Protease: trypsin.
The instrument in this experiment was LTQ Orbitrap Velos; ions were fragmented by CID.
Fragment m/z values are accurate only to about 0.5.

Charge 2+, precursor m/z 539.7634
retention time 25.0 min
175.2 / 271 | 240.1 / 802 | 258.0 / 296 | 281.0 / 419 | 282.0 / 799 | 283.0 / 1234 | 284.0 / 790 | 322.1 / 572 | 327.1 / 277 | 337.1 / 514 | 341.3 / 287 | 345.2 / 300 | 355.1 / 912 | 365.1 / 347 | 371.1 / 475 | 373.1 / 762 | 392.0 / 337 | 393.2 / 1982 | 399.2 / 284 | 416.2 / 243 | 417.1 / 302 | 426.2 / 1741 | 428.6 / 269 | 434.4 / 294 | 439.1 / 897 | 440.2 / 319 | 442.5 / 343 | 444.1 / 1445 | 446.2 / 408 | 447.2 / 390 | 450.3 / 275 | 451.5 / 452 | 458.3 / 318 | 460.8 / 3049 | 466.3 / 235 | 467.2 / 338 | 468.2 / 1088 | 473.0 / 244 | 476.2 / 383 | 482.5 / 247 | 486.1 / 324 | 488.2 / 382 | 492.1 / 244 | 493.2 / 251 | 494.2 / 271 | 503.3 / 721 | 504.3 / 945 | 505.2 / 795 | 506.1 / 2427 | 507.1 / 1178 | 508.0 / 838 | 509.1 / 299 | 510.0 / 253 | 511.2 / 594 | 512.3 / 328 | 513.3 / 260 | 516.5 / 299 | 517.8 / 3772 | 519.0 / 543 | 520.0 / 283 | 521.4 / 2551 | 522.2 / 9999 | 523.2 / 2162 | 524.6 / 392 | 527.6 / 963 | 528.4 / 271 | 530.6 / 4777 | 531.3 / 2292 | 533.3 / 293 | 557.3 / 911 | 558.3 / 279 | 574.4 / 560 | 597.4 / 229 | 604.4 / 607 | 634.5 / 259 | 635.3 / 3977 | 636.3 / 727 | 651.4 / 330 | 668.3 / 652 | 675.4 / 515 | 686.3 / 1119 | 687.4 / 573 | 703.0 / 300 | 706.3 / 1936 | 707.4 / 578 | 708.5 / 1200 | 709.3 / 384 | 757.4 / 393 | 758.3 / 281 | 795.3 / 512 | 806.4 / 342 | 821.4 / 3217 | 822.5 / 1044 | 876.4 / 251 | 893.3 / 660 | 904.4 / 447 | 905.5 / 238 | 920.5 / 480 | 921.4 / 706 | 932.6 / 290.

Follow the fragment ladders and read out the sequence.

At charge 2+, a precursor m/z of 539.7634 gives a neutral mass of 1077.512 Da.

y series read C-terminus first; origin at water plus a proton (19.018):
y1 175.2: +156.2 = R
y2 322.1: +146.9 = possibly F, or M(+15.99)
y3 393.2: +71.1 = A
y4 522.2: +129.0 = E
y5 635.3: +113.1 = L/I
y6 706.3: +71.0 = A
y7 821.4: +115.1 = D
y8 920.5: +99.1 = V
Gap between the last y ion and the whole peptide (MH+): 158.0 = possibly A + S, or G + T

Series: b; read from: N-terminus; start: a proton (1.007):
b? 258.0: +257.0 = possibly A + W, or E + K/Q, or R + T
b? 373.1: +115.1 = D
b? 444.1: +71.0 = A
b? 557.3: +113.2 = L/I
b? 686.3: +129.0 = E
b? 757.4: +71.1 = A
b? 904.4: +147.0 = possibly F, or M(+15.99)
From the end of the b ladder to the whole peptide (MH+, less water): 156.1 = R

Result: [gap 158.0]VDALEA[gap 147.0]R, incomplete where a mass is shown. L = Leu or Ile.

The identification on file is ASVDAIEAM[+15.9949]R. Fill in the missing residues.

Gap 158.0 -> AS (158.069)
Gap 147.0 -> M[+15.9949] (147.035)
Calculated mass 1077.512 Da; observed 1077.512 Da.

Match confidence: 99%
Fragment assignments: y1 at 175.2; b3-H2O at 240.1; b3 at 258.0; y2 at 322.1; b4-H2O at 355.1; b4 at 373.1; y3 at 393.2; b5-H2O at 426.2; b5 at 444.1; y8²⁺ at 460.8; y9²⁺ or y4-H2O at 504.3; y4 at 522.2; y4 13C at 523.2; precursor-H2O²⁺ at 530.6; b6 at 557.3; b6 13C at 558.3; y5 at 635.3; y5 13C at 636.3; b7-H2O at 668.3; b7 at 686.3; b7 13C at 687.4; y6 at 706.3; y6 13C at 707.4; b8 at 757.4; y7 at 821.4; y7 13C at 822.5; b9 at 904.4; b9 13C at 905.5; y8 at 920.5